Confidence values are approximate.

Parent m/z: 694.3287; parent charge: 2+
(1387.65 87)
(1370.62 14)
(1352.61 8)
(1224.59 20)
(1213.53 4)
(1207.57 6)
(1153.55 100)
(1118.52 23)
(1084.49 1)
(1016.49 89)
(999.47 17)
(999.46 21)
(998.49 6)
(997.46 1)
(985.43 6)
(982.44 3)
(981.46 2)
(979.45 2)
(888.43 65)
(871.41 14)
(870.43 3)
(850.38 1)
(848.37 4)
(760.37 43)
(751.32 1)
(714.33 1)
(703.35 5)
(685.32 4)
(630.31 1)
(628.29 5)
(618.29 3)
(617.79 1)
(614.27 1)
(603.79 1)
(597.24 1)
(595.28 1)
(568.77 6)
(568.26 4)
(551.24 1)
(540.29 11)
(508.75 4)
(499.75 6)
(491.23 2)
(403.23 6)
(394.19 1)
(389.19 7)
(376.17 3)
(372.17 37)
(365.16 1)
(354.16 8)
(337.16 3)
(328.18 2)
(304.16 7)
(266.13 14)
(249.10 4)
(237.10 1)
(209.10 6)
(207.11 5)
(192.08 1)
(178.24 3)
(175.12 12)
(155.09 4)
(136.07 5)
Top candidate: YAHQQGYHVER (confident, 99%)
Precursor mass error: -0.0 ppm
Share of listed intensity explained: 83%
Backbone bonds with an ion: 10 of 10
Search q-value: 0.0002
Protein's organism: Trichoplusia ni
Precursor neutral mass: 1386.643 Da
Residues the ladder does not order: none
Marked peaks:
  136.07 Imm-Y
  175.12 y(1)+
  207.11 a(2)+
  209.10 AH internal
  266.13 HQ internal
  304.16 y(2)+
  337.16 AHQ internal
  354.16 b(3)-H2O+
  372.17 b(3)+
  394.19 HQQ internal
  403.23 y(3)+
  499.75 y(8)-H2O++
  508.75 y(8)++
  540.29 y(4)+
  568.77 y(9)-NH3++
  603.79 y(10)-H2O++
  628.29 b(5)+
  685.32 parent-H2O++
  703.35 y(5)+
  760.37 y(6)+
  848.37 b(7)+
  870.43 y(7)-H2O+
  871.41 y(7)-NH3+
  888.43 y(7)+
  985.43 b(8)+
  998.49 y(8)-H2O+
  999.47 y(8)-NH3+
  1016.49 y(8)+
  1084.49 b(9)+
  1153.55 y(9)+
  1207.57 y(10)-NH3+
  1224.59 y(10)+
  1387.65 parent+

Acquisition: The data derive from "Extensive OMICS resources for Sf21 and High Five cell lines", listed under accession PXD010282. The study's record names Spodoptera frugiperda and Trichoplusia ni. Conditions of this sample: strain: High Five; material: cells; extract: tryptic peptides, high pH reversed-phase prefractionated; method: MaxQuant Andromeda peak list, HCD FTMS. The proteins underwent trypsin digestion. Note that fragments of known charge are reported as if singly charged.